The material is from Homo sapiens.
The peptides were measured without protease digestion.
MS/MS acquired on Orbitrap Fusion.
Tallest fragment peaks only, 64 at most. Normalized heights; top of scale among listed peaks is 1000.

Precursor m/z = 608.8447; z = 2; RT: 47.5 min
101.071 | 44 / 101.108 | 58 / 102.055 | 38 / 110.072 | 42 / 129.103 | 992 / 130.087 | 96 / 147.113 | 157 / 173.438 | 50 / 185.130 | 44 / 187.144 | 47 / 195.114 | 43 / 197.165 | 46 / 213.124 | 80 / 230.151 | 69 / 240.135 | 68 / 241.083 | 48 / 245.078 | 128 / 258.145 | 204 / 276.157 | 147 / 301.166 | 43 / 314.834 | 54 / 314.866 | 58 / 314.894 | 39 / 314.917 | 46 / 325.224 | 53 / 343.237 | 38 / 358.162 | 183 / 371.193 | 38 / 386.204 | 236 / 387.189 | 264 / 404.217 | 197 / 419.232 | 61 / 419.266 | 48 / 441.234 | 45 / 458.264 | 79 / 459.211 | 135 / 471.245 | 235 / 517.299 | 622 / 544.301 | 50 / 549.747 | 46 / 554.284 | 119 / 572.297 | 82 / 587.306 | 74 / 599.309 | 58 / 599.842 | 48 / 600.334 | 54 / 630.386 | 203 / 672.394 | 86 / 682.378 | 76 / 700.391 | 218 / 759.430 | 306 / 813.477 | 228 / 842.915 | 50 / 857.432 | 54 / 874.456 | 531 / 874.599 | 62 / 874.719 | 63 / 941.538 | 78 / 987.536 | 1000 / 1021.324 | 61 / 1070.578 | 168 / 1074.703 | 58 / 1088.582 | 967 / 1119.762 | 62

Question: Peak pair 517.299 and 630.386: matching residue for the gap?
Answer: They sit 113.087 apart, and that matches leucine or isoleucine (L/I) (residue mass 113.084).

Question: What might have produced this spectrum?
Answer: KTLDEILQEK
Est. probability: 99%

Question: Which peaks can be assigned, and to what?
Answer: y1 = 147.113, y2 = 276.157, y3 = 404.217, y4 = 517.299, y5 = 630.386, y6 = 759.430, y7 = 874.456, y8 = 987.536, y9 = 1088.582, b2 = 230.151, b3 = 343.237, b4 = 458.264, b5 = 587.306, b6 = 700.391, b7 = 813.477, b8 = 941.538, b9 = 1070.578, y1-H2O = 129.103, y1-NH3 = 130.087, y2-H2O = 258.145, y3-H2O = 386.204, y3-NH3 = 387.189, y7-NH3 = 857.432, b2-NH3 = 213.124, b3-H2O = 325.224, b4-NH3 = 441.234, b6-H2O = 682.378, a1 = 101.108, a6 = 672.394, parent-H2O²⁺ = 599.842, parent-NH3²⁺ = 600.334, internal DE = 245.078, internal LDE = 358.162, internal LQE = 371.193, internal TLDE = 459.211, internal LDEI = 471.245, immonium Q = 101.071, immonium E = 102.055

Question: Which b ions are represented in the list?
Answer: b2, b3, b4, b5, b6, b7, b8 and b9.